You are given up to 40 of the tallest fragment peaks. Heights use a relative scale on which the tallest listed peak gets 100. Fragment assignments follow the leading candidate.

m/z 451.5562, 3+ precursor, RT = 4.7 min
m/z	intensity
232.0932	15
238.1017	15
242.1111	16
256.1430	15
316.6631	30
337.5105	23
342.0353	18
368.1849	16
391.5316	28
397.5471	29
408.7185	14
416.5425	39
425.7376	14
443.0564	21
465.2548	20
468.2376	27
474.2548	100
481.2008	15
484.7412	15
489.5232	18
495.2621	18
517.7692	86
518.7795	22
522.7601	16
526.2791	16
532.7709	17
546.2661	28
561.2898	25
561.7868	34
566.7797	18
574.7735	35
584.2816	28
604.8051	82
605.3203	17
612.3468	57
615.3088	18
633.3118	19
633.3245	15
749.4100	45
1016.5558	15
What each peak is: y6+ at 612.35, y7+ +H at 749.41, y8++ +T at 425.74, y9++ +P at 474.25, y10++ +S at 517.77, y11++ +S at 561.29, y12++ +S at 604.81, y13++ +G at 633.31, b3+ +SGS at 232.09, y9-H2O++ at 465.25, y11++ 13C at 561.79
Possible identities:
* SGSSSPTHAKSAHV - 99%
Molecular formula: C55H89N19O21 | Error: -0.9 ppm | Intensity explained: 45% | Backbone bonds with an ion: 8 of 13 | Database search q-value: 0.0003 | From protein: Claudin-11 (Cldn11, Q60771) | Location: 194-207 | Species: Mus musculus

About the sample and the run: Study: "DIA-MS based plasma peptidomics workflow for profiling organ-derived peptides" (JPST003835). Taxon: Mus musculus. The sample: material: hippocampus; extract: endogenous peptide extract. The spectra come from peptides that were not subjected to protease digestion. Spectra were acquired on timsTOF HT.